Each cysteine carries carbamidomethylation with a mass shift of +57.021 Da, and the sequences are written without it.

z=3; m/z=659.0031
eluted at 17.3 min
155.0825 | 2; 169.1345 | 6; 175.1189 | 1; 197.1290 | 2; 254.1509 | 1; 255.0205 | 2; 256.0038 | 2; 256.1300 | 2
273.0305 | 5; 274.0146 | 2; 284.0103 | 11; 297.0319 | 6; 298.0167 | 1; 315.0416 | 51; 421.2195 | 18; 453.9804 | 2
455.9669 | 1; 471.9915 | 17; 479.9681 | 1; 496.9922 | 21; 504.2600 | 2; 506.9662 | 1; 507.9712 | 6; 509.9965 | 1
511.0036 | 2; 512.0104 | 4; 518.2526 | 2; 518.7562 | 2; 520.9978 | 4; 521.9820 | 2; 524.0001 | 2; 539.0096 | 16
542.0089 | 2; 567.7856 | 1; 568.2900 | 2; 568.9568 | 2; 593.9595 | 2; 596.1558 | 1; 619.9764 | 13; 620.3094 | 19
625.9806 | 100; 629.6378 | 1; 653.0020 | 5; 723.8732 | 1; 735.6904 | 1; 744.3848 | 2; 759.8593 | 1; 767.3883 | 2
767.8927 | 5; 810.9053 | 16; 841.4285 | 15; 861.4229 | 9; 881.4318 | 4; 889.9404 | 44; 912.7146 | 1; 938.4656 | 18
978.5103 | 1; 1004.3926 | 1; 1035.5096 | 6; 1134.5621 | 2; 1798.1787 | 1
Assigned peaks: 175.1189: y1 +R, 744.3848: y6, 841.4285: y7 +P, 421.2195: y7^2+, 723.8732: y12^2+, 767.3883: y13^2+ +S, 810.9053: y14^2+ +S, 861.4229: y15^2+ +T, 889.9404: y16^2+ +G, 938.4656: y17^2+ +P, 625.9806: y17^3+, 197.1290: b2 +VP, 254.1509: b3 +G, 1134.5621: b11, 567.7856: b11^2+, 881.4318: y16-NH3^2+, 169.1345: a2, 653.0020: precursor-H2O^3+, 256.1300: internal PGT
Proposed peptide: VPGTSSSRPQHPGQQQQR
Est. probability: 99%
Precursor mass error: +4.8 ppm | Share of listed intensity explained: 52% | Backbone bonds with an ion: 9 of 17 | Protein match: Protein DDI1 homolog 1 (DDI1, Q8WTU0) | Residues: 101-118 | Species: Homo sapiens | Neutral mass: 1973.987 Da

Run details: The sample originates from Homo sapiens. Fragmentation mode: HCD.